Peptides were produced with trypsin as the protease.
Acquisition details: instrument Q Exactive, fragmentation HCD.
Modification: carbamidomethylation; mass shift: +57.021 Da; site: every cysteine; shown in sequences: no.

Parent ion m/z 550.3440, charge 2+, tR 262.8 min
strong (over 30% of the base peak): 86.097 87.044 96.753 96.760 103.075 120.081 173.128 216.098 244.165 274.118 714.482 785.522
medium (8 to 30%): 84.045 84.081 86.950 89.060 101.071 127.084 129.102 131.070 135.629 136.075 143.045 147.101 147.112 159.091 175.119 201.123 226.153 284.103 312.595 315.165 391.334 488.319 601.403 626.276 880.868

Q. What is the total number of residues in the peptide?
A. It has 10 residues.

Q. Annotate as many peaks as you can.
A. y1 (175.119), y4 (488.319), y5 (601.403), y6 (714.482), y7 (785.522), b2 (216.098), b3 (315.165), Imm-L/I (86.097)

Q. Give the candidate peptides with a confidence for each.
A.
#1 TNVALLSILR [99%]